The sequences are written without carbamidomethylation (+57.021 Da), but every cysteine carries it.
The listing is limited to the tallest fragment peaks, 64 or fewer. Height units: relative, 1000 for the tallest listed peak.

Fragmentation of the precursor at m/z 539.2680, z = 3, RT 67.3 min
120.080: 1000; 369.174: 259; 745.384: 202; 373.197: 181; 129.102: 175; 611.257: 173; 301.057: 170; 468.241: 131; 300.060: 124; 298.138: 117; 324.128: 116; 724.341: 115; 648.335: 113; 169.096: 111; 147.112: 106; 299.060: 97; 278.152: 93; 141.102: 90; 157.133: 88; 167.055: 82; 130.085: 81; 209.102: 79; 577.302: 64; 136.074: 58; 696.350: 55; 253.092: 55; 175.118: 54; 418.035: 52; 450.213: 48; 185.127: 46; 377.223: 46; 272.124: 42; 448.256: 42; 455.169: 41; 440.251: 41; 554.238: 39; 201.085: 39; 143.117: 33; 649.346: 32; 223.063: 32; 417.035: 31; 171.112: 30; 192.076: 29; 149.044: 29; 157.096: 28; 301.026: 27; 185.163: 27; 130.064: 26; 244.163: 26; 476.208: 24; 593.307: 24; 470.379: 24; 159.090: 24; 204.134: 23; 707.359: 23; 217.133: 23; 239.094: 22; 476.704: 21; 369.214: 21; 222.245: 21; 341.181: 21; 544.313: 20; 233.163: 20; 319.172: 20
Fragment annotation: 120.080 is imm. F | 129.102 is y(1)-H2O | 130.085 is y(1)-NH3 | 141.102 is PA-CO internal | 143.117 is GL-CO internal | 147.112 is y(1) | 157.096 is VG internal | 169.096 is PA internal | 171.112 is GL internal | 201.085 is AE internal | 209.102 is b(2) | 253.092 is HD internal | 272.124 is AEA internal | 278.152 is y(2) | 298.138 is PAE internal | 324.128 is b(3) | 369.174 is PAEA internal | 373.197 is y(7)^2 | 377.223 is y(3) | 448.256 is y(4) | 455.169 is b(4) | 468.241 is PAEAV internal | 554.238 is b(5) | 577.302 is y(5) | 611.257 is b(6) | 648.335 is y(6) | 696.350 is a(7) | 724.341 is b(7) | 745.384 is y(7)
Leading candidate: AHDMVGLFPAEAVMK (99%)
Modified residues: none; Monoisotopic mass: 1614.7898 Da; Error: -4.7 ppm; Explained intensity: 72%; Backbone bonds with an ion: 13 of 14; Observed mass: 1614.782 Da; Order taken from the database: A1-H2

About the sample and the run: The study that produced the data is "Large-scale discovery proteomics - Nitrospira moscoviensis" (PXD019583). The specimen is from Nitrospira moscoviensis. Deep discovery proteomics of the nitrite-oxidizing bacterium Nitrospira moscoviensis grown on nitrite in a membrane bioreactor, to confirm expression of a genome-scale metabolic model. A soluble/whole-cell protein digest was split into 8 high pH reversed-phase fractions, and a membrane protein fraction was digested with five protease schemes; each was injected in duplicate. Experimental condition: run type: fraction series; strain: M-1; genome: NZ_CP011801.1; material: cells; medium: NOB mineral salts medium with nitrite; setting: membrane bioreactor, steady state; extract: soluble protein fraction, high pH reversed-phase fractionated; fraction: high pH fraction 6. Proteolysis was carried out with trypsin. Measurements were performed with Q Exactive as the instrument.